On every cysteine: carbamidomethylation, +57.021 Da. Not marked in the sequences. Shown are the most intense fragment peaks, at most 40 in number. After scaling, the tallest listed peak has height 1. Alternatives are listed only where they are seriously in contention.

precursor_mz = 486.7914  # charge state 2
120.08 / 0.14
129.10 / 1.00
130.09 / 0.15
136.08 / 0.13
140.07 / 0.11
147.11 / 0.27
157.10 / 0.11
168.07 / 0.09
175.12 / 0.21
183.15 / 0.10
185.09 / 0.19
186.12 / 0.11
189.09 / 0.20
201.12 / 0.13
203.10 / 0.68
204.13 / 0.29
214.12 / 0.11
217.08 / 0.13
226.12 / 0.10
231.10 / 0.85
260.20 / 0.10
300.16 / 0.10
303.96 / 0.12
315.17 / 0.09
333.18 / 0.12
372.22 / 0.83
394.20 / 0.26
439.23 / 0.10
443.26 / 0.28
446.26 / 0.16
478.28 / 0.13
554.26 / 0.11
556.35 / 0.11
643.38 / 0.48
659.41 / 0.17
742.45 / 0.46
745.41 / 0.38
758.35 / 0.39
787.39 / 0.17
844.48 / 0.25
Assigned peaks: 129.10 (y1-H2O), 130.09 (y1-NH3), 147.11 (y1), 446.26 (y4), 478.28 (prec-NH3++), 745.41 (y7), 844.48 (y8)
First choice: KVAEVALDK, probability 90%
Share of listed intensity explained: 24%; Protein's organism: Homo sapiens; Residues the ladder does not order: A3-V5, A6-D8

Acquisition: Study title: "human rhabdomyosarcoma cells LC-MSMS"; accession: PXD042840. The sample derives from Homo sapiens. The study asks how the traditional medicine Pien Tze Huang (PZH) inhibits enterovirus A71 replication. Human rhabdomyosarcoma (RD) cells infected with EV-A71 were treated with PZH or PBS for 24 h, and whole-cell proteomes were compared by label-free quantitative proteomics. Experimental condition: run type: blank. Proteolysis: trypsin. Data were collected with HCD fragmentation on Q Exactive HF.